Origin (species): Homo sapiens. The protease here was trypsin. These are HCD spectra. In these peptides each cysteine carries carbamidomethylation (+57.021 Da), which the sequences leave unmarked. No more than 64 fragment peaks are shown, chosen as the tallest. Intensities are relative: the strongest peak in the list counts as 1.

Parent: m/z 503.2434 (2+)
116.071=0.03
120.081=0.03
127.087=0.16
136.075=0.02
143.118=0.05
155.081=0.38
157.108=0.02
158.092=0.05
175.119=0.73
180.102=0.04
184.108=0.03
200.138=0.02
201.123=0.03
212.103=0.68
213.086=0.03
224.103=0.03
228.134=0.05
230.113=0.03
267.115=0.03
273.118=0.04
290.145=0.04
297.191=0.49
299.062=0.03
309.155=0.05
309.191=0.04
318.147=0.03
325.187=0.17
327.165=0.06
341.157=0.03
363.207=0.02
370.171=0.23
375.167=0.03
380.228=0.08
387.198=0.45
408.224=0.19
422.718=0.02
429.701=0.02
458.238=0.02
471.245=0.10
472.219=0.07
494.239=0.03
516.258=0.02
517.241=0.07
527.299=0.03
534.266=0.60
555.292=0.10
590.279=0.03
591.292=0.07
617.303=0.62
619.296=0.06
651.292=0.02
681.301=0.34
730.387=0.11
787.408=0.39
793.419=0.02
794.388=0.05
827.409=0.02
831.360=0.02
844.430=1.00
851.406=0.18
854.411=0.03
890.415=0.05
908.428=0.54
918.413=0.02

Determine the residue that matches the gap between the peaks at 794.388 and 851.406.
The residue matching the gap of 57.018 is glycine (G), residue mass 57.021.

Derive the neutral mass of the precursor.
1004.472 Da, found by subtracting 1.00728 from the m/z and multiplying the difference by 2.

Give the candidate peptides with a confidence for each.
PGGLM[+15.9949]FPDR - 99%

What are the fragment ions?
{"120.081": "F immonium", "127.087": "a2", "155.081": "b2", "157.108": "y1-H2O", "158.092": "y1-NH3", "175.119": "y1", "184.108": "a3", "212.103": "b3", "213.086": "int(PD)", "228.134": "int(GGL)", "273.118": "y2-NH3", "290.145": "y2", "297.191": "a4", "309.155": "y5-CH4SO(2+)", "318.147": "int(GLM[+15.9949])", "325.187": "b4", "341.157": "y5(2+)", "370.171": "y3-NH3", "375.167": "int(GGLM[+15.9949])", "387.198": "y3", "408.224": "b5-CH4SO", "471.245": "prec-CH4SO(2+)", "472.219": "b5", "494.239": "prec-H2O(2+)", "516.258": "y4-H2O", "517.241": "y4-NH3", "534.266": "y4", "555.292": "b6-CH4SO", "617.303": "y5-CH4SO", "681.301": "y5", "730.387": "y6-CH4SO", "787.408": "y7-CH4SO", "794.388": "y6", "844.430": "y8-CH4SO", "851.406": "y7", "890.415": "y8-H2O", "908.428": "y8"}